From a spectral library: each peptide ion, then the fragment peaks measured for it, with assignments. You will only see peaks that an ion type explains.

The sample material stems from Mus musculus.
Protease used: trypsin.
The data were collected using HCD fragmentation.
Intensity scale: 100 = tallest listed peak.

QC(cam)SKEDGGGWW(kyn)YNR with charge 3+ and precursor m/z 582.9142
(1243.51,9) "y(10)"
(1114.47,10) "y(9)"
(999.44,17) "y(8)"
(942.42,11) "y(7)"
(902.33,11) "b(9)-NH3"
(901.35,7) "b(9)-H2O"
(885.40,15) "y(6)"
(828.38,22) "y(5)"
(809.84,5) "y(13)^2"
(731.27,7) "b(6)-NH3"
(729.82,5) "y(12)^2"
(686.31,5) "y(11)^2"
(642.30,99) "y(4)"
(625.27,5) "y(4)-NH3"
(624.29,9) "y(4)-H2O"
(616.24,8) "b(5)-NH3"
(576.91,18) "precursor-H2O^3"
(486.21,4) "b(4)-H2O"
(452.23,71) "y(3)"
(435.20,6) "y(3)-NH3"
(414.69,5) "y(5)^2"
(406.18,7) "y(5)-NH3^2"
(365.65,6) "b(6)-H2O^2"
(358.12,5) "b(3)-H2O"
(289.16,19) "y(2)"
(289.10,4) "b(2)"
(272.14,6) "y(2)-NH3"
(272.07,9) "b(2)-NH3"
(271.09,5) "b(2)-H2O"
(244.11,11) "int GW"
(216.13,10) "int SK"
(216.11,9) "int GW-CO"
(175.12,22) "y(1)"
(159.09,100) "imm. W"
(136.08,19) "imm. Y"
(112.09,11) "imm. R-NH3"
(102.05,6) "imm. E"
(101.07,17) "a(1)"
Confidence in the match: fairly high, 90%

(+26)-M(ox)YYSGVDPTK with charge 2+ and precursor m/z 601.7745
(1029.48,6) "y(9)"
(866.42,56) "y(8)"
(794.33,14) "b(7)-CH4SO"
(703.36,50) "y(7)"
(616.33,14) "y(6)"
(569.77,16) "precursor-CH4SO^2"
(500.18,10) "b(3)"
(472.19,16) "a(3)"
(460.24,13) "y(4)"
(436.19,6) "b(3)-CH4SO"
(359.16,5) "int SGVD"
(345.21,100) "y(3)"
(337.12,36) "b(2)"
(327.20,12) "y(3)-H2O"
(309.13,85) "a(2)"
(273.12,12) "b(2)-CH4SO"
(248.16,16) "y(2)"
(230.15,5) "y(2)-H2O"
(174.06,8) "b(1)"
(147.11,30) "y(1)"
(146.06,5) "a(1)"
(136.08,13) "imm. Y"
(130.09,13) "y(1)-NH3"
(129.10,20) "y(1)-H2O"
Confidence in the match: fairly high, 90%